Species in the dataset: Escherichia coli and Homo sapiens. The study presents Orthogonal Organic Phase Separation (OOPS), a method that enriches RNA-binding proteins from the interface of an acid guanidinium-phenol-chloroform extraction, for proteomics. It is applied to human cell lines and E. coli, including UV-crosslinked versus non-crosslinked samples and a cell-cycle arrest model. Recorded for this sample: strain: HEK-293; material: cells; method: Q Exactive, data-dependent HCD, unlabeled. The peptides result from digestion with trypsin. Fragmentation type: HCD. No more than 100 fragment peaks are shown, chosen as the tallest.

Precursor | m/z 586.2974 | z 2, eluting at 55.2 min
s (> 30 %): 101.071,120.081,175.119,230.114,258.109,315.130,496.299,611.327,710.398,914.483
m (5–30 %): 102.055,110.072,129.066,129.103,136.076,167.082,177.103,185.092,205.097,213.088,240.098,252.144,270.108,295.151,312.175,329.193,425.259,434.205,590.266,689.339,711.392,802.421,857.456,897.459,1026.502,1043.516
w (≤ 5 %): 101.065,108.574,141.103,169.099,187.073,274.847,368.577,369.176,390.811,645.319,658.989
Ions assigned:
mz,ion
175.119,y1 +R
312.175,y2 +H
425.259,y3 +L
496.299,y4 +A
611.327,y5 +D
710.398,y6 +V
857.456,y7 +F
914.483,y8 +G
1043.516,y9 +E
129.066,b1 +[Carbamidomethyl]-A
258.109,b2 +E
315.130,b3 +G
295.151,y2-NH3
897.459,y8-NH3
1026.502,y9-NH3
240.098,b2-H2O
101.071,a1
230.114,a2
177.103,int GF-CO
187.073,int EG
205.097,int GF
102.055,imm E
110.072,imm H
120.081,imm F
Leading candidate: [Carbamidomethyl]-AEGFVDALHR
Confidence in the match: 0.85
Runners-up: something else 0.15
Elemental formula: C51H78N16O16 | Bonds covered: 9 of 9 | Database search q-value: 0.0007 | Taxon: Homo sapiens | Neutral mass: 1170.580 Da | Order not shown by the fragments: none